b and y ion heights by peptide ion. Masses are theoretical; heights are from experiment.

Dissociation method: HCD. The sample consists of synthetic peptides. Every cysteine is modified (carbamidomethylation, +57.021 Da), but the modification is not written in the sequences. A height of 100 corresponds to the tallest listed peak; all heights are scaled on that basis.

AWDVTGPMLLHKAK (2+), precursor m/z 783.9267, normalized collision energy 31
{1349.70, 4%} b12
{1309.73, 29%} y12
{1221.61, 4%} b11
{1194.70, 14%} y11
{1095.63, 73%} y10
{1084.55, 1%} b10
{994.59, 56%} y9
{971.47, 2%} b9
{937.57, 31%} y8
{840.51, 1%} y7
{748.41, 8%} y13²⁺
{710.87, 3%} b13²⁺
{709.47, 6%} y6
{655.37, 17%} y12²⁺
{630.29, 3%} b6
{597.85, 14%} y11²⁺
{596.39, 11%} y5
{573.27, 9%} b5
{548.32, 12%} y10²⁺
{497.80, 6%} y9²⁺
{483.30, 21%} y4
{472.22, 12%} b4
{469.29, 3%} y8²⁺
{373.15, 100%} b3
{346.24, 11%} y3
{258.12, 43%} b2
{218.15, 11%} y2
{147.11, 9%} y1

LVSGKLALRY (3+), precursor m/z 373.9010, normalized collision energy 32
{907.54, 11%} y8
{820.50, 14%} y7
{763.48, 7%} y6
{635.39, 100%} y5
{522.30, 82%} y4
{503.81, 4%} y9²⁺
{454.27, 24%} y8²⁺
{451.27, 16%} y3
{410.76, 7%} y7²⁺
{382.24, 8%} y6²⁺
{338.18, 6%} y2
{213.16, 7%} b2
{182.08, 2%} y1

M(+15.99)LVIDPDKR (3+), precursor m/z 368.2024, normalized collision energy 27
{743.40, 3%} y6
{630.32, 7%} y5
{515.29, 18%} y4
{478.28, 1%} y8²⁺
{421.74, 7%} y7²⁺
{418.24, 15%} y3
{372.21, 8%} y6²⁺
{360.20, 7%} b3
{315.66, 6%} y5²⁺
{303.21, 21%} y2
{261.13, 5%} b2
{258.15, 100%} y4²⁺
{175.12, 5%} y1

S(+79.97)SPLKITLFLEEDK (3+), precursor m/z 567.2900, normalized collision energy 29
{1107.59, 11%} y9
{1067.55, 7%} b9
{994.51, 16%} y8
{920.49, 11%} b8
{893.46, 19%} y7
{780.38, 100%} y6
{723.42, 17%} y12²⁺
{633.31, 85%} y5
{520.22, 55%} y4
{391.18, 18%} y3
{390.69, 6%} y6²⁺
{317.16, 9%} y5²⁺
{262.14, 21%} y2
{255.04, 15%} b2
{147.11, 13%} y1

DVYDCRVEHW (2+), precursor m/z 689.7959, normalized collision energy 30
{1174.49, 24%} b9
{1164.49, 45%} y8
{1037.44, 100%} b8
{1001.43, 34%} y7
{908.39, 12%} b7
{886.40, 30%} y6
{809.32, 11%} b6
{726.37, 5%} y5
{632.28, 29%} y9²⁺
{587.75, 64%} b9²⁺
{582.75, 62%} y8²⁺
{570.27, 5%} y4
{501.22, 6%} y7²⁺
{493.19, 3%} b4
{471.20, 9%} y3
{443.70, 37%} y6²⁺
{378.17, 3%} b3
{342.16, 56%} y2
{215.10, 35%} b2
{205.10, 30%} y1

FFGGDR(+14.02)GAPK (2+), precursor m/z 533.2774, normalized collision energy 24
{918.48, 12%} y9
{822.39, 65%} b8
{771.41, 100%} y8
{714.39, 7%} y7
{542.34, 17%} y5
{524.21, 7%} b5
{460.22, 12%} b9²⁺
{459.74, 40%} y9²⁺
{411.70, 4%} b8²⁺
{386.21, 28%} y8²⁺
{372.22, 1%} y4
{352.17, 4%} b3
{295.14, 25%} b2
{244.17, 46%} y2
{147.11, 2%} y1

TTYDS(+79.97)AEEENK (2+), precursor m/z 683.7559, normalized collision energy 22
{1164.41, 80%} y9
{1106.36, 7%} b9
{1001.35, 39%} y8
{977.31, 11%} b8
{886.32, 18%} y7
{848.27, 9%} b7
{719.32, 12%} y6
{648.28, 15%} y5
{633.23, 19%} y10²⁺
{582.71, 100%} y9²⁺
{519.24, 23%} y4
{481.19, 13%} b4
{390.20, 13%} y3
{261.16, 20%} y2
{203.10, 65%} b2
{147.11, 8%} y1

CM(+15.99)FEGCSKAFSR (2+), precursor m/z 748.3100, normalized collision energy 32
{1188.55, 87%} y10
{1041.48, 66%} y9
{912.44, 100%} y8
{855.41, 18%} y7
{695.38, 26%} y6
{668.29, 8%} y11²⁺
{608.35, 15%} y5
{594.78, 30%} y10²⁺
{584.18, 9%} b4
{480.26, 39%} y4
{456.72, 12%} y8²⁺
{455.14, 19%} b3
{409.22, 16%} y3
{308.07, 66%} b2
{262.15, 17%} y2
{175.12, 28%} y1

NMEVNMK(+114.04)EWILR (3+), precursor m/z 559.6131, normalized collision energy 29
{1203.63, 11%} y8
{1089.59, 13%} y7
{958.55, 23%} y6
{781.89, 6%} y11²⁺
{719.29, 4%} b6
{716.41, 100%} y5
{651.85, 22%} y9²⁺
{602.32, 25%} y8²⁺
{588.24, 4%} b5
{587.37, 76%} y4
{545.30, 23%} y7²⁺
{479.78, 17%} y6²⁺
{474.20, 8%} b4
{401.29, 46%} y3
{375.13, 20%} b3
{294.19, 5%} y4²⁺
{288.20, 44%} y2
{246.09, 29%} b2
{201.15, 2%} y3²⁺
{175.12, 28%} y1

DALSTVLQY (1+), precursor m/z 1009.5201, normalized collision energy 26
{828.45, 14%} b8
{823.46, 2%} y7
{710.37, 6%} y6
{700.39, 53%} b7
{623.34, 8%} y5
{587.30, 100%} b6
{522.29, 10%} y4
{488.24, 20%} b5
{423.22, 24%} y3
{387.19, 16%} b4
{310.14, 22%} y2
{300.16, 25%} b3
{187.07, 2%} b2

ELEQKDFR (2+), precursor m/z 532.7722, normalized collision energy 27
{890.43, 4%} b7
{822.41, 29%} y6
{743.36, 35%} b6
{693.37, 26%} y5
{565.31, 22%} y4
{468.25, 24%} y7²⁺
{437.21, 22%} y3
{411.71, 14%} y6²⁺
{372.18, 5%} b3
{347.19, 8%} y5²⁺
{322.19, 100%} y2
{243.13, 13%} b2
{175.12, 11%} y1